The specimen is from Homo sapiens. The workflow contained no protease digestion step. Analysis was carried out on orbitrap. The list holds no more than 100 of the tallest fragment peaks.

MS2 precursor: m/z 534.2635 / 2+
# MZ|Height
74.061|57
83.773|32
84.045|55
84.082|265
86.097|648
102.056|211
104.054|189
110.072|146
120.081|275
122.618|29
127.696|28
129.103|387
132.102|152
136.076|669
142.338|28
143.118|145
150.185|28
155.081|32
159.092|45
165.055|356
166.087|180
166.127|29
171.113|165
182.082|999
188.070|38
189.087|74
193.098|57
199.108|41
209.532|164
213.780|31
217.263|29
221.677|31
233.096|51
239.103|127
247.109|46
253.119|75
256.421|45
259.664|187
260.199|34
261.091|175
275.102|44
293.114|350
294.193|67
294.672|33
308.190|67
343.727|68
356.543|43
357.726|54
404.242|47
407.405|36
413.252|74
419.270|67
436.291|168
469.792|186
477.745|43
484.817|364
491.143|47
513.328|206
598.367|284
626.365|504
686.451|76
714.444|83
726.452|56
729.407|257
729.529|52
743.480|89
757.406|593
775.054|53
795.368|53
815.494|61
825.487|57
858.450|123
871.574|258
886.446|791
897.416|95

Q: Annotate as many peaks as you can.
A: y1 (182.082); y7 (897.416); b2 (171.113); b6 (626.365); b7 (757.406); b8 (886.446); y2-H2O (293.114); a2 (143.118); a6 (598.367); a7 (729.407); a8 (858.450); int. ME-CO (233.096); int. ME (261.091); Imm-E-H2O (84.045); Imm-L/I (86.097); Imm-E (102.056); Imm-M (104.054); Imm-Y (136.076)

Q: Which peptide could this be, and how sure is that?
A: AVDRAIMEY
How sure: fairly confident, 90%
Alternative assignments: none in contention

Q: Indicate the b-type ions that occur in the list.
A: b2, b6, b7 and b8.

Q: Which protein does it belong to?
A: Phospholipid-transporting ATPase ABCA3 (ABCA3, Q99758), residues 217 to 225.

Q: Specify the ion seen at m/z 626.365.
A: At m/z 626.365: b6, corresponding to the first 6 residues (AVDRAI), charge 1+.

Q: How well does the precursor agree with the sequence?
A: +0.7 ppm, based on a calculated m/z of 534.2631.